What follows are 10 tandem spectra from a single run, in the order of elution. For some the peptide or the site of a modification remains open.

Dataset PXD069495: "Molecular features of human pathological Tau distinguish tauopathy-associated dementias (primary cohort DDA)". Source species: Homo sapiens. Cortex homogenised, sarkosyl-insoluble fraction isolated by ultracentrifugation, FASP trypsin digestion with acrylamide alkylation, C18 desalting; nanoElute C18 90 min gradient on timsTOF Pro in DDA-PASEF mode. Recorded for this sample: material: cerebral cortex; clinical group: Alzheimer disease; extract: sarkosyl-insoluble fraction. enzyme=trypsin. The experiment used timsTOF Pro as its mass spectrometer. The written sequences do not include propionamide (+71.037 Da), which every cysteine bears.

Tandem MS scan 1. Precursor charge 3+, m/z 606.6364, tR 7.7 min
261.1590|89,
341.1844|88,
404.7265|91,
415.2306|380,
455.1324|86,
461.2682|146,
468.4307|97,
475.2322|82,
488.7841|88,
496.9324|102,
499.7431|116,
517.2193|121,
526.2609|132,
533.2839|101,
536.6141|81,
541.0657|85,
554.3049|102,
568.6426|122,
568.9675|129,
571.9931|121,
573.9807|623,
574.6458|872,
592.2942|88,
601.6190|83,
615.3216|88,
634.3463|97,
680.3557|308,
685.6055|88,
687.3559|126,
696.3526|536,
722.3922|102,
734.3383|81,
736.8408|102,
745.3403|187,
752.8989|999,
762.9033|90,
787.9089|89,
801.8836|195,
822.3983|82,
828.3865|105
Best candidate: SKIGS[Phospho]TENLKHQPGGGK
Match probability: 0.50
Other contenders: SKIGST[Phospho]ENLKHQPGGGK (prob. 0.35)
Explained peaks (top candidate):
y(3)	261.1590
y(5)	415.2306
y(7)	680.3557
y(8)++	404.7265
y(9)++	461.2682
y(14)++	745.3403
y(15)++	801.8836
y(6)-NH3	526.2609
y(14)-H3PO4++	696.3526
y(14)-NH3++	736.8408
y(15)-H3PO4++	752.8989
p-H3PO4+++	573.9807

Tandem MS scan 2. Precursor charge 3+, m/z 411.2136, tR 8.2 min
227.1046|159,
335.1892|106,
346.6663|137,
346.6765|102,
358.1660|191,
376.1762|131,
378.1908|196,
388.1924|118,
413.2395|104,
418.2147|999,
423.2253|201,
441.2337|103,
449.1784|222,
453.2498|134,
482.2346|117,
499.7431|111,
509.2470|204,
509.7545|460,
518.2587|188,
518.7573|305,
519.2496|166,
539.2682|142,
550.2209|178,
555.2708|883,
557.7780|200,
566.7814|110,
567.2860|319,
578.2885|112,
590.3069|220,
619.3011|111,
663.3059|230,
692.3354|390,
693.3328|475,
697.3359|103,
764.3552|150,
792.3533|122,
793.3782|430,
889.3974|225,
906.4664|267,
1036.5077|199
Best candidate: VPEITHHCPK
Match probability: 0.99
Other contenders: none found
Explained peaks:
y(3)	418.2147
y(4)	555.2708
y(5)	692.3354
y(5)++	346.6663
y(6)	793.3782
y(7)	906.4664
y(8)++	518.2587
y(9)++	566.7814
y(9)+++	378.1908
y(6)-H2O++	388.1924
y(8)-H2O++	509.2470
y(9)-H2O++	557.7780
PE internal	227.1046
THH-H2O internal	358.1660
THH internal	376.1762
PEIT internal	441.2337
THHC internal	550.2209

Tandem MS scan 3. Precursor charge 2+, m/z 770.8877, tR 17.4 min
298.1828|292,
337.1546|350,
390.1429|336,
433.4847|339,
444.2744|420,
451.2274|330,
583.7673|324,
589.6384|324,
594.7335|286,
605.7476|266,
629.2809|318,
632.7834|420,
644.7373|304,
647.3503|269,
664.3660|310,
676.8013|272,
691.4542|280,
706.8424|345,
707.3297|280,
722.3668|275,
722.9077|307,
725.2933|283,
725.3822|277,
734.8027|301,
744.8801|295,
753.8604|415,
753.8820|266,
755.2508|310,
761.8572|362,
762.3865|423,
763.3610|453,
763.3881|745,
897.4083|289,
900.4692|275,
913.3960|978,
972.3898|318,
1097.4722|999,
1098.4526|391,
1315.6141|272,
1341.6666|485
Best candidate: KPGN[Deamidated]NEGSGAPSPLSK
Match probability: 0.40
Other contenders: KPGNN[Deamidated]EGSGAPSPLSK (prob. 0.20)
Explained peaks (top candidate):
y(4)	444.2744
y(10)	900.4692
y(14)	1315.6141
y(15)++	706.8424
b(10)	913.3960
b(12)	1097.4722
p-H2O++	761.8572

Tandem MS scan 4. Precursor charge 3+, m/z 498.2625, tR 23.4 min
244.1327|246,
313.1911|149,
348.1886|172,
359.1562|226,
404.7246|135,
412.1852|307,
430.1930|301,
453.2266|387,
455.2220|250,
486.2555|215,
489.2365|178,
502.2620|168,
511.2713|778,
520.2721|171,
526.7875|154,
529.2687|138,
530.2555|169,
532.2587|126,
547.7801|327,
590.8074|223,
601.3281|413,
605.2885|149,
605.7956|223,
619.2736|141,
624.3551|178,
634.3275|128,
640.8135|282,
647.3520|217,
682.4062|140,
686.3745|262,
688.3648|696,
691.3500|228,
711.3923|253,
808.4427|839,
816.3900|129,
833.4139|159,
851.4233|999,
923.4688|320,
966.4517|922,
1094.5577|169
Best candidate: IVADKDYSVT[Dehydrated]ANSK
Match probability: 0.70
Other contenders: IVADKDYS[Dehydrated]VTANSK (prob. 0.10)
Explained peaks (top candidate):
y(3)	348.1886
y(5)	502.2620
y(6)	601.3281
y(7)	688.3648
y(8)	851.4233
y(9)	966.4517
y(10)	1094.5577
y(10)++	547.7801
y(11)++	605.2885
y(12)++	640.8135
y(8)-H2O	833.4139
b(10)-NH3++	529.2687
DKD internal	359.1562
ADKD internal	430.1930

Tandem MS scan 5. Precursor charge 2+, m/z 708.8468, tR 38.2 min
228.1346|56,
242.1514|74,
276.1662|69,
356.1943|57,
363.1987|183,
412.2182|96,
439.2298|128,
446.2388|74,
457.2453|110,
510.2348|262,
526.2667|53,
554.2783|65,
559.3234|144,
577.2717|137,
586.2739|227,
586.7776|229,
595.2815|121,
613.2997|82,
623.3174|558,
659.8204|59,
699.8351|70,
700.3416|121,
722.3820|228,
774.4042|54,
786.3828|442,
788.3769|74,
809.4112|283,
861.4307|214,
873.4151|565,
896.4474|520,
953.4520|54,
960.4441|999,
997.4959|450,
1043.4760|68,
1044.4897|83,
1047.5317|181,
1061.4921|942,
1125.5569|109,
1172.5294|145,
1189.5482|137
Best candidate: GGLQTSSYLM[Oxidation]STR
Match probability: 0.99
Other contenders: none found
Explained peaks:
y(2)	276.1662
y(3)	363.1987
y(4)	510.2348
y(5)	623.3174
y(6)	786.3828
y(7)	873.4151
y(8)	960.4441
y(9)	1061.4921
y(10)	1189.5482
y(10)++	595.2815
b(3)	228.1346
b(4)	356.1943
b(5)	457.2453
y(4)-CH4SO	446.2388
y(5)-CH4SO	559.3234
y(6)-CH4SO	722.3820
y(7)-CH4SO	809.4112
y(8)-CH4SO	896.4474
y(9)-CH4SO	997.4959
y(9)-H2O	1043.4760
y(10)-CH4SO	1125.5569
y(10)-NH3	1172.5294
y(10)-H2O++	586.2739
b(5)-H2O	439.2298
b(6)-H2O	526.2667
b(7)-H2O	613.2997
p-H2O++	699.8351
p-NH3++	700.3416
LQ internal	242.1514
y(10)-H2O++ isotope	586.7776

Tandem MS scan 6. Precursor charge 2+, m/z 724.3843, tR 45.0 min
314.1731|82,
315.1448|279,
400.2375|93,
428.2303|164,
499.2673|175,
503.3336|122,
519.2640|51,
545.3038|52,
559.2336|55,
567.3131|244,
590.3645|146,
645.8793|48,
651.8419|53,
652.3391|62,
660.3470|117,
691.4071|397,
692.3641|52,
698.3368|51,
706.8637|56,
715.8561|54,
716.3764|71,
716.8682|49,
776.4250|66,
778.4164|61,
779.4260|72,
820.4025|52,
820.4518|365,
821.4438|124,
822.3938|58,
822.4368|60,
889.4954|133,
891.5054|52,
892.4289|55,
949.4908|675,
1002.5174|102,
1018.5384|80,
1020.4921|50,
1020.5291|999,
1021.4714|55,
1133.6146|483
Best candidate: GAWLAEETSSLRK
Match probability: 0.99
Other contenders: none found
Explained peaks:
y(4)	503.3336
y(5)	590.3645
y(6)	691.4071
y(7)	820.4518
y(8)	949.4908
y(9)	1020.5291
y(10)	1133.6146
y(10)++	567.3131
y(11)++	660.3470
b(3)	315.1448
b(4)	428.2303
b(5)	499.2673
y(9)-H2O	1002.5174
y(11)-NH3++	651.8419
p-NH3++	715.8561
LAE internal	314.1731
y(11)-NH3++ isotope	652.3391

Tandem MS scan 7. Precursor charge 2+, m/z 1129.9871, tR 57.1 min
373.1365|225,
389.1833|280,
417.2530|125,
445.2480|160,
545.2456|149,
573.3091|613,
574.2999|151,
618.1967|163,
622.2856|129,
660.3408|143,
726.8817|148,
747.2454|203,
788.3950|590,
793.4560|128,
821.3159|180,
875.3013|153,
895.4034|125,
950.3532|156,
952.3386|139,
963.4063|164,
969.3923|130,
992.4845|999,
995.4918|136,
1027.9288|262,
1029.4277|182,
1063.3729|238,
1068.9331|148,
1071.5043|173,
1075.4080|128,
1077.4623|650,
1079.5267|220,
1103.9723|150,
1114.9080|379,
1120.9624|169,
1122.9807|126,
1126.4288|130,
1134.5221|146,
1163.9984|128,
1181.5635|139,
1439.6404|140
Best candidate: LAPYQSQGFSTEEDEDEQVS
Match probability: 0.90
Other contenders: none found
Explained peaks:
y(7)	821.3159
y(8)	950.3532
b(4)	445.2480
b(5)	573.3091
b(6)	660.3408
b(7)	788.3950
b(9)	992.4845
b(10)	1079.5267
a(4)	417.2530
p-H2O++	1120.9624
DEQ internal	373.1365
PYQ internal	389.1833

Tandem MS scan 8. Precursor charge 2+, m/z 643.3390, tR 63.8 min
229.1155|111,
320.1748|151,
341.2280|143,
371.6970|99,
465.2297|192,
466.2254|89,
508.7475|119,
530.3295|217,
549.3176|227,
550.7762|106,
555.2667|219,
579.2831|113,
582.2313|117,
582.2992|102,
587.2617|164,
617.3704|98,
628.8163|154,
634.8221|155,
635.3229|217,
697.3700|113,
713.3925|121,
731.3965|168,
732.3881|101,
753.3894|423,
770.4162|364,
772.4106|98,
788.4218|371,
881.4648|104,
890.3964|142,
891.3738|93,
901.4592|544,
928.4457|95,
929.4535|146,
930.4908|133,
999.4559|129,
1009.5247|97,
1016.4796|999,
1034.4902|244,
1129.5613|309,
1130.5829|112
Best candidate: GVIDMGNS[Dehydrated]LIER
Match probability: 0.75
Other contenders: none found
Explained peaks:
y(4)	530.3295
y(6)	713.3925
y(7)	770.4162
y(8)	901.4592
y(9)	1016.4796
y(9)++	508.7475
y(10)	1129.5613
y(7)-NH3	753.3894
y(9)-NH3	999.4559
b(6)-H2O	555.2667
p-NH3++	634.8221
p-NH3++ isotope	635.3229

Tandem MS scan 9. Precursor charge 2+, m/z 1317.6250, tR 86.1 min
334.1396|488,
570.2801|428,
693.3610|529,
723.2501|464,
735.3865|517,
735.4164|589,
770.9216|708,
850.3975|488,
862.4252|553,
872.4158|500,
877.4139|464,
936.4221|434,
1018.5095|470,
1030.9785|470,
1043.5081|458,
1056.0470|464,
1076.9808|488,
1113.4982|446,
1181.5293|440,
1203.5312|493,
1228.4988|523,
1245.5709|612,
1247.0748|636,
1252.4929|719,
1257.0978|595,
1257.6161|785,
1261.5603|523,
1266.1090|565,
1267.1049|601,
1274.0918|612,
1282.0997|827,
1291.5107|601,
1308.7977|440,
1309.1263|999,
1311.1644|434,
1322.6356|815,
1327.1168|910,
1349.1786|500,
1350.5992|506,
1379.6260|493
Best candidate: LPSTGEGTQFYLFEN[Deamidated]VDNAQQFK
Match probability: 0.25
Other contenders: LPSTGEGTQFYLFENVDNAQQFK with an M+1 precursor (prob. 0.10); LPSTGEGTQ[Deamidated]FYLFENVDNAQQFK (prob. 0.10)
Explained peaks (top candidate):
y(6)	735.3865
y(7)	850.3975
b(11)	1181.5293
y(21)-H2O++	1203.5312
p-NH3++	1309.1263

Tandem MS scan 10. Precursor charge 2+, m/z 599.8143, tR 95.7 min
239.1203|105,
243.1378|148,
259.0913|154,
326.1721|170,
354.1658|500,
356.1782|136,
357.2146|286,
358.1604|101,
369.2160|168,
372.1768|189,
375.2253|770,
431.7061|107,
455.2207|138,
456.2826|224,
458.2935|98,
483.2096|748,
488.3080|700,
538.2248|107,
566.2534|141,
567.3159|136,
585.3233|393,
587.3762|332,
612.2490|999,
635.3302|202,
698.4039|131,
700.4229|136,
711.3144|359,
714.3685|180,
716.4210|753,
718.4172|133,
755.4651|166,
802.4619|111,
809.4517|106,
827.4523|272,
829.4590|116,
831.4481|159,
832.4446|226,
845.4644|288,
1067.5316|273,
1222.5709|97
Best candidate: EELE[Dehydrated]EVIKDI
Match probability: 0.75
Other contenders: EELEE[Dehydrated]VIKDI (prob. 0.10)
Explained peaks (top candidate):
y(3)	375.2253
y(4)	488.3080
y(5)	587.3762
y(6)	716.4210
y(7)	827.4523
b(2)	259.0913
b(3)	372.1768
b(4)	483.2096
b(5)	612.2490
b(6)	711.3144
b(9)	1067.5316
y(3)-H2O	357.2146
y(6)-H2O	698.4039
y(7)-H2O	809.4517
b(3)-H2O	354.1658
VIKD internal	456.2826